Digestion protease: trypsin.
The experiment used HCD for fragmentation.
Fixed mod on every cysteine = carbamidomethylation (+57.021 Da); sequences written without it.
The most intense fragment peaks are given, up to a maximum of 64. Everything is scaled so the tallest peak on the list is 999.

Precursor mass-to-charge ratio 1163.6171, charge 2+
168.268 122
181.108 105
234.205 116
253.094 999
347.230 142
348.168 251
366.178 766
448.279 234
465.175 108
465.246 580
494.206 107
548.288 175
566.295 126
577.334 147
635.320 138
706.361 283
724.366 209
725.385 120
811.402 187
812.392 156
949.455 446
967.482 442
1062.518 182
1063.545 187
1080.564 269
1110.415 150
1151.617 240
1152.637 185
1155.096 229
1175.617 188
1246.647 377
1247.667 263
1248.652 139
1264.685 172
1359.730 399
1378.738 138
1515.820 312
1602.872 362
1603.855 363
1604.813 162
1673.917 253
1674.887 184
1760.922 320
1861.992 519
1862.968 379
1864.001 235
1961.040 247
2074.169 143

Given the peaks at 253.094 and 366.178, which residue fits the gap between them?
Observed difference: 113.084. Matching residue: leucine or isoleucine (L/I). Residue mass: 113.084.

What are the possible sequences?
{"HDIVTSASGVIALLNEEETSLK": "high"}

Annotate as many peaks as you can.
y3 +SLK 347.230
y4 +T 448.279
y6 +EE 706.361
y8 +NE 949.455
y9 +L 1062.518
y10 +L 1175.617
y11 +A 1246.647
y12 +I 1359.730
y14 +GV 1515.820
y15 +S 1602.872
y16 +A 1673.917
y17 +S 1760.922
y18 +T 1861.992
y19 +V 1961.040
b2 +HD 253.094
b3 +I 366.178
b4 +V 465.246
b5 +T 566.295
b7 +SA 724.366
b8 +S 811.402
b10 +GV 967.482
b11 +I 1080.564
b12 +A 1151.617
b13 +L 1264.685
b3-H2O 348.168
b5-H2O 548.288
b6-H2O 635.320
b16-NH3 1603.855
precursor-NH3++ 1155.096

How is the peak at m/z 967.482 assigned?
m/z 967.482 corresponds to b10, i.e. the first 10 residues (HDIVTSASGV), charge 1+.

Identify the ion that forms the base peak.
The annotation at m/z 253.094 is b2, which stands for the first 2 residues (HD), charge 1+.

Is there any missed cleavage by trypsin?
The peptide contains none.

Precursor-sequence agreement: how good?
Calculation gives m/z 1163.6105, hence an error of +5.7 ppm.